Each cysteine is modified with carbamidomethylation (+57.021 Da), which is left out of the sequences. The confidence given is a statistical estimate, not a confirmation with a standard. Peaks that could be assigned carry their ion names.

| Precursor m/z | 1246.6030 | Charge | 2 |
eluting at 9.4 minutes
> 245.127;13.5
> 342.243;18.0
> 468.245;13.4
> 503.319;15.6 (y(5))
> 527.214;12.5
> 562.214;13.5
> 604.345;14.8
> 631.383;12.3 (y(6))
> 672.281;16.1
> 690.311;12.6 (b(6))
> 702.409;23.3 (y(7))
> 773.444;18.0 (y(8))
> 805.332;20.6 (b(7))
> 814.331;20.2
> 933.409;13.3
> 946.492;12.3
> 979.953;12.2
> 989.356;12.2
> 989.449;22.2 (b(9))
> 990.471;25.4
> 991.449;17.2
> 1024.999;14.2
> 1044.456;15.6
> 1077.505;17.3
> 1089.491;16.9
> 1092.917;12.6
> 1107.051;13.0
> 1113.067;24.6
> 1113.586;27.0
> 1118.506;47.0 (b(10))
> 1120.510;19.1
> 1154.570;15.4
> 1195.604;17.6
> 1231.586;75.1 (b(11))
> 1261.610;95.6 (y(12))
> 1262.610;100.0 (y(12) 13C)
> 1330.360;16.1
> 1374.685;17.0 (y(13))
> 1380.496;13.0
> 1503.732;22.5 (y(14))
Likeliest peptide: LFGQEDDALEIPM(ox)DEAAQTLAAK 0.90
Calculated monoisotopic mass: 2491.1788 Da
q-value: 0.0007
Measured neutral mass: 2491.191 Da
Stretches of unproven order: L1-D6, A8-L9, P12-E15, T19-K23

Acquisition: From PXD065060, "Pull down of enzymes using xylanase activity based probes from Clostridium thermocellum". Source organism: Acetivibrio thermocellus DSM 2360. Recorded for this sample: strain: DSM 2360; material: secretome; medium: MTC medium with cellobiose. The peptides result from digestion with trypsin. Instrument = timsTOF HT.